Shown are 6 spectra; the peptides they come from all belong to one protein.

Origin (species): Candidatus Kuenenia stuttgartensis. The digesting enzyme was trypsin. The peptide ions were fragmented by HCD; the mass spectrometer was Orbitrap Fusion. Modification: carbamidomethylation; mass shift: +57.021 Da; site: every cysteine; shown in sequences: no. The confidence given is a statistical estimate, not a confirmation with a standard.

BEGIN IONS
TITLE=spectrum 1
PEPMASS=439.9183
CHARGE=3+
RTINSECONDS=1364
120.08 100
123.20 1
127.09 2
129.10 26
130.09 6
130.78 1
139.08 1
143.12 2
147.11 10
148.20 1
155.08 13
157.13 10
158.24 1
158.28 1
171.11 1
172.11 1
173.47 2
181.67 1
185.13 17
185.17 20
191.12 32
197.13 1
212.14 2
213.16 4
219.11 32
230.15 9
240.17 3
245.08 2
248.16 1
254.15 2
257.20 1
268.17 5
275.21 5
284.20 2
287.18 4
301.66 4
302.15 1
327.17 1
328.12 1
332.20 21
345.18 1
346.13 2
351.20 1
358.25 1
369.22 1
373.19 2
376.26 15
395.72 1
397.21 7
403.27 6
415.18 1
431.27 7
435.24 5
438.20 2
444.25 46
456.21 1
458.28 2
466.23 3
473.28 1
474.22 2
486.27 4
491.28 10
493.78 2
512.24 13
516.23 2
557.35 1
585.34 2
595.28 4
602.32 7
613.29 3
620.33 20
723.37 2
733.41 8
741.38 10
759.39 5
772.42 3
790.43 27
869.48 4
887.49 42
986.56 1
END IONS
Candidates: {"FALVPGIEDTKK": "99%"}
Assignments: 120.08 (imm F), 127.09 (int(PG-CO)), 129.10 (y(1)-H2O), 130.09 (y(1)-NH3), 143.12 (int(GI-CO)), 147.11 (y(1)), 155.08 (int(PG)), 157.13 (int(AL-CO)), 171.11 (int(GI)), 185.13 (int(AL)), 185.17 (int(LV-CO)), 191.12 (a(2)), 197.13 (int(VP)), 212.14 (int(TK-H2O)), 213.16 (int(LV)), 219.11 (b(2)), 230.15 (int(TK)), 245.08 (int(ED)), 254.15 (int(VPG)), 257.20 (y(2)-H2O), 268.17 (int(PGI)), 275.21 (y(2)), 284.20 (int(ALV)), 301.66 (y(5)-H2O^2), 302.15 (y(5)-NH3^2), 327.17 (int(DTK-H2O)), 328.12 (int(EDT-H2O)), 332.20 (b(3)), 345.18 (int(DTK)), 346.13 (int(EDT)), 358.25 (y(3)-H2O), 376.26 (y(3)), 395.72 (y(7)^2), 397.21 (int(PGIE)), 403.27 (a(4)), 415.18 (int(GIED)), 431.27 (b(4)), 435.24 (y(8)-H2O^2), 444.25 (y(8)^2), 473.28 (y(4)-H2O), 474.22 (int(EDTK)), 491.28 (y(4)), 493.78 (y(9)^2), 512.24 (int(PGIED)), 557.35 (a(6)), 585.34 (b(6)), 602.32 (y(5)-H2O), 613.29 (int(PGIEDT)), 620.33 (y(5)), 733.41 (y(6)), 772.42 (y(7)-H2O), 790.43 (y(7)), 869.48 (y(8)-H2O), 887.49 (y(8)), 986.56 (y(9))

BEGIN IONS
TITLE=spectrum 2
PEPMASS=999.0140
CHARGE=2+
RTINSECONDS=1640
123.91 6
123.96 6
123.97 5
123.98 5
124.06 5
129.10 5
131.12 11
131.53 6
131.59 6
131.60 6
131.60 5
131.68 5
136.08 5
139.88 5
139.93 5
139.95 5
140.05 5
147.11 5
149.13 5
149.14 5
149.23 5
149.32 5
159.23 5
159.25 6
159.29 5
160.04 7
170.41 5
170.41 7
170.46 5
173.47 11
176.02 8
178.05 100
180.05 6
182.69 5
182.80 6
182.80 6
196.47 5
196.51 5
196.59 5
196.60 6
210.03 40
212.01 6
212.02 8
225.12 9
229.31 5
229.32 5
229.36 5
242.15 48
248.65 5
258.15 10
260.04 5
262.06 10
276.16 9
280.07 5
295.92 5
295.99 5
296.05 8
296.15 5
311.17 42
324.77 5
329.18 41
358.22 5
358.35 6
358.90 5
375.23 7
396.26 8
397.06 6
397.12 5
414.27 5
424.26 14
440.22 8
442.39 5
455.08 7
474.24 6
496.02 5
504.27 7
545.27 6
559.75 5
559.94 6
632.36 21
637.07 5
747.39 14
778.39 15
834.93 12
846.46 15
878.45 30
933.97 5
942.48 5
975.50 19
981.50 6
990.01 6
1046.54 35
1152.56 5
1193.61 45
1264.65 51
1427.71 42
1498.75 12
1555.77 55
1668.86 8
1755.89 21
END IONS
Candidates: {"LQSIGAYAFAEVDKEVEK": "99%"}
Assignments: 129.10 (y(1)-H2O), 136.08 (imm Y), 147.11 (y(1)), 225.12 (b(2)-NH3), 242.15 (b(2)), 258.15 (y(2)-H2O), 276.16 (y(2)), 311.17 (b(3)-H2O), 329.18 (b(3)), 375.23 (y(3)), 424.26 (b(4)-H2O), 504.27 (y(4)), 632.36 (y(5)), 747.39 (y(6)), 778.39 (y(14)^2), 834.93 (y(15)^2), 846.46 (y(7)), 878.45 (y(16)^2), 933.97 (y(17)-NH3^2), 942.48 (y(17)^2), 975.50 (y(8)), 990.01 (precursor-H2O^2), 1046.54 (y(9)), 1193.61 (y(10)), 1264.65 (y(11)), 1427.71 (y(12)), 1498.75 (y(13)), 1555.77 (y(14)), 1668.86 (y(15)), 1755.89 (y(16))

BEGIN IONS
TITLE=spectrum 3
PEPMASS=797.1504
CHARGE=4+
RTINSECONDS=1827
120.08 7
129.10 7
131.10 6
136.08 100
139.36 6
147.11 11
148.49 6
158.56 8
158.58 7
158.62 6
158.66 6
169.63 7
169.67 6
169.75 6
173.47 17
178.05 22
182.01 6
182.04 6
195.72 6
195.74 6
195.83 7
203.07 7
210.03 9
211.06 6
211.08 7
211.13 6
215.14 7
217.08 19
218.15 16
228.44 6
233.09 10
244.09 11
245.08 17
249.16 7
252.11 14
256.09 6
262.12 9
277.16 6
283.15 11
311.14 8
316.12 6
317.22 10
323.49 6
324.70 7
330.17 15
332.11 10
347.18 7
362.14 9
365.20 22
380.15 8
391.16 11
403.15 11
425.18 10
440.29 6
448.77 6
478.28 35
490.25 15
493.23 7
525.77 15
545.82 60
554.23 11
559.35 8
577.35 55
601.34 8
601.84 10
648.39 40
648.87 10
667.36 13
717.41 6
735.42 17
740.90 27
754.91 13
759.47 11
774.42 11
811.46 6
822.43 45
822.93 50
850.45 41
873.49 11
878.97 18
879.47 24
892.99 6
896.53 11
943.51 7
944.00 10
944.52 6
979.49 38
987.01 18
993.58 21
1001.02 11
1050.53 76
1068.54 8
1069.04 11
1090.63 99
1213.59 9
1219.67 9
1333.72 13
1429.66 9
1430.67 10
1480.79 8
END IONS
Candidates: {"HNIIVASDEAYSEIYFNEPPHSILEVAK": "99%"}
Assignments: 120.08 (imm F), 129.10 (y(1)-H2O), 136.08 (imm Y), 147.11 (y(1)), 203.07 (int(SD)), 217.08 (int(SE)), 218.15 (y(2)), 244.09 (int(NE)), 245.08 (int(DE)), 249.16 (int(IY-CO)), 252.11 (b(2)), 262.12 (int(FN)), 277.16 (int(IY)), 283.15 (int(YF-CO)), 311.14 (int(YF)), 316.12 (int(DEA)), 317.22 (y(3)), 324.70 (b(6)^2), 330.17 (int(SEI)), 332.11 (int(SDE)), 347.18 (b(3)-H2O), 362.14 (int(YSE-H2O)), 365.20 (b(3)), 380.15 (int(YSE)), 391.16 (int(FNE)), 403.15 (int(ASDE)), 425.18 (int(YFN)), 440.29 (int(NIIV)), 448.77 (y(8)^2), 478.28 (b(4)), 490.25 (b(9)^2), 493.23 (int(YSEI)), 525.77 (b(10)^2), 545.82 (y(10)^2), 554.23 (int(YFNE)), 559.35 (y(5)), 577.35 (b(5)), 601.34 (y(11)-H2O^2), 601.84 (y(11)-H2O^2 iso1), 648.39 (b(6)), 667.36 (y(12)^2), 717.41 (b(7)-H2O), 735.42 (b(7)), 740.90 (y(13)^2), 759.47 (y(7)), 822.43 (y(14)^2), 822.93 (y(14)^2 iso1), 850.45 (b(8)), 878.97 (y(15)^2), 879.47 (y(15)^2 iso1), 896.53 (y(8)), 979.49 (b(9)), 987.01 (y(17)^2), 993.58 (y(9)), 1050.53 (b(10)), 1068.54 (y(18)^2), 1069.04 (y(18)^2 iso1), 1090.63 (y(10)), 1213.59 (b(11)), 1219.67 (y(11)), 1333.72 (y(12)), 1429.66 (b(13)), 1430.67 (b(13) iso1), 1480.79 (y(13))

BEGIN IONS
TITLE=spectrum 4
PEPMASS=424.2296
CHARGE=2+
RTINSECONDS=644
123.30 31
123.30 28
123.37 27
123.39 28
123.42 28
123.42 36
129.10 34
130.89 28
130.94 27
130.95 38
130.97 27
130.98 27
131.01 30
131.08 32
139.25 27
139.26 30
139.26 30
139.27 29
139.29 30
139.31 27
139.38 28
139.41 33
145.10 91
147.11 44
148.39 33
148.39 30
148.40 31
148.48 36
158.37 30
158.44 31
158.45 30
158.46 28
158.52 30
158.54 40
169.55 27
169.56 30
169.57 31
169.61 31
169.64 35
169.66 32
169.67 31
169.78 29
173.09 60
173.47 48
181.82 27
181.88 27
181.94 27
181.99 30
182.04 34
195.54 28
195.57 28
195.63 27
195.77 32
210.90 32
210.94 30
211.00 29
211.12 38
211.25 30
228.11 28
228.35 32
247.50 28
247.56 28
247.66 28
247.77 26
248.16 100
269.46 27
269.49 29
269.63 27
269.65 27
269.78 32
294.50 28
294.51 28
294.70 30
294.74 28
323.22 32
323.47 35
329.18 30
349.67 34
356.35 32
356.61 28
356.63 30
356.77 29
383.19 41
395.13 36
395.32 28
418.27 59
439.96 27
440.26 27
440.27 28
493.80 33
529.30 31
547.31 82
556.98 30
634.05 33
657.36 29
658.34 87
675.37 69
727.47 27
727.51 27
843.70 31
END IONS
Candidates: {"ATQEGITK": "95%"}
Assignments: 129.10 (y(1)-H2O), 145.10 (a(2)), 147.11 (y(1)), 173.09 (b(2)), 248.16 (y(2)), 329.18 (y(6)-H2O^2), 418.27 (y(4)), 529.30 (y(5)-H2O), 547.31 (y(5)), 657.36 (y(6)-H2O), 658.34 (y(6)-NH3), 675.37 (y(6))

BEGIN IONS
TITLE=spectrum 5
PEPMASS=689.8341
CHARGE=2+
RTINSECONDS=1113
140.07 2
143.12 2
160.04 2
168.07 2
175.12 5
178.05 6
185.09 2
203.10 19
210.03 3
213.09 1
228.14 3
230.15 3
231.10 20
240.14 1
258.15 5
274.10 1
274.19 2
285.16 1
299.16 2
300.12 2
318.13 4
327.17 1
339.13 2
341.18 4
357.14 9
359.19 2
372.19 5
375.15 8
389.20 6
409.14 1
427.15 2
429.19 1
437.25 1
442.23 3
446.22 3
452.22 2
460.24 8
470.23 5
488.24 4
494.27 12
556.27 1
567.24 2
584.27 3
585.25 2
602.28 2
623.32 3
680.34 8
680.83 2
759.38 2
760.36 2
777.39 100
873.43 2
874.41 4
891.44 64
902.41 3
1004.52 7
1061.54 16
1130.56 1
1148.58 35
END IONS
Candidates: {"TESGINPGEGYVR": "99%"}
Assignments: 175.12 (y(1)), 203.10 (a(2)), 213.09 (b(2)-H2O), 228.14 (int(IN)), 231.10 (b(2)), 240.14 (int(SGI-H2O)), 258.15 (int(SGI)), 274.10 (int(ESG)), 274.19 (y(2)), 285.16 (int(GIN)), 300.12 (b(3)-H2O), 318.13 (b(3)), 357.14 (b(4)-H2O), 372.19 (int(SGIN)), 375.15 (b(4)), 389.20 (y(7)^2), 437.25 (y(3)), 446.22 (y(8)^2), 460.24 (a(5)), 470.23 (b(5)-H2O), 488.24 (b(5)), 494.27 (y(4)), 584.27 (b(6)-H2O), 585.25 (b(6)-NH3), 602.28 (b(6)), 623.32 (y(5)), 680.34 (y(6)), 680.83 (precursor-H2O^2), 759.38 (y(7)-H2O), 760.36 (y(7)-NH3), 777.39 (y(7)), 873.43 (y(8)-H2O), 874.41 (y(8)-NH3), 891.44 (y(8)), 1004.52 (y(9)), 1061.54 (y(10)), 1130.56 (y(11)-H2O), 1148.58 (y(11))

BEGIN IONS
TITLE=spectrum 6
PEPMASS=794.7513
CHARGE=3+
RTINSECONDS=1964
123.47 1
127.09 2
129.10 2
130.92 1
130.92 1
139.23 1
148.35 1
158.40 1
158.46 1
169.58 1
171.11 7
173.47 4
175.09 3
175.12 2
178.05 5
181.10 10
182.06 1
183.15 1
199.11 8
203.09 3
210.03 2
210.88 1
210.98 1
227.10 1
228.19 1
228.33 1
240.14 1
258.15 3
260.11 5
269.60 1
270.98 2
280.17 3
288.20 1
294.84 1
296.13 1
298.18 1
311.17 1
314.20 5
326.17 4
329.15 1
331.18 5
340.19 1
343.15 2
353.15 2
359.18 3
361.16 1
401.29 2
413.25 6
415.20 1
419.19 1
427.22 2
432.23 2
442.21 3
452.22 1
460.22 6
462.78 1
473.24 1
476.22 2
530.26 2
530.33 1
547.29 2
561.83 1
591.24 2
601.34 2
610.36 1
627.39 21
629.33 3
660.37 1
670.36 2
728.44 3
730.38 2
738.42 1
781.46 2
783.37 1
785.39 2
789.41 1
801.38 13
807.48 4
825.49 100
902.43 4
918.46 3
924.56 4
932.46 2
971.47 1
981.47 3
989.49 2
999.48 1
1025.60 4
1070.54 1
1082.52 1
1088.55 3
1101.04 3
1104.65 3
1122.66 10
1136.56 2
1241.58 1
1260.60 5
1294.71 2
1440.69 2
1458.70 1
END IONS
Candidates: {"AMGVTPIDFGVGDPTVPTPEIIR": "99%"}
Assignments: 171.11 (int(TP-CO)), 175.09 (a(2)), 175.12 (y(1)), 181.10 (int(TP-H2O)), 199.11 (int(TP)), 203.09 (b(2)), 227.10 (int(PE)), 240.14 (int(GVT-H2O)), 258.15 (int(GVT)), 260.11 (b(3)), 280.17 (int(VTP-H2O)), 288.20 (y(2)), 298.18 (int(VTP)), 314.20 (y(5)^2), 326.17 (int(PID)), 329.15 (int(GVGD)), 331.18 (a(4)), 340.19 (int(PEI)), 359.18 (b(4)), 401.29 (y(3)), 413.25 (y(7)^2), 419.19 (int(DFGV)), 427.22 (int(TPID)), 432.23 (a(5)), 442.21 (b(5)-H2O), 460.22 (b(5)), 462.78 (y(8)^2), 473.24 (int(PIDF)), 530.26 (int(PIDFG)), 530.33 (y(4)), 561.83 (y(10)^2), 610.36 (y(5)-NH3), 627.39 (y(5)), 629.33 (int(PIDFGV)), 670.36 (b(7)), 728.44 (y(6)), 785.39 (b(8)), 807.48 (y(7)-H2O), 825.49 (y(7)), 924.56 (y(8)), 932.46 (b(9)), 971.47 (b(10)-H2O), 989.49 (b(10)), 1025.60 (y(9)), 1070.54 (b(11)-H2O), 1088.55 (b(11)), 1104.65 (y(10)-H2O), 1122.66 (y(10)), 1260.60 (b(13)), 1294.71 (y(12)), 1440.69 (b(15)-H2O), 1458.70 (b(15))
Further peaks fit a co-eluting peptide: IANGEGEREDIGLLEELAEATR, 3+, precursor 795.74. Ions: 547.29 (y(5)), 660.37 (y(6)), 789.41 (y(7)), 918.46 (y(8)), 1241.58 (b(12))

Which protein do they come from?
LL-diaminopimelate aminotransferase (dapC, Q1Q3U7, Kuenenia stuttgartiensis).

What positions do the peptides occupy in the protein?
LQSIGAYAFAEVDKEVEK (9-26), AMGVTPIDFGVGDPTVPTPEIIR (29-51), ATQEGITK (53-60), HNIIVASDEAYSEIYFNEPPHSILEVAK (199-226), TESGINPGEGYVR (358-370), FALVPGIEDTKK (371-382).

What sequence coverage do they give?
The peptides include 102 of the 395 residues of the protein (26%).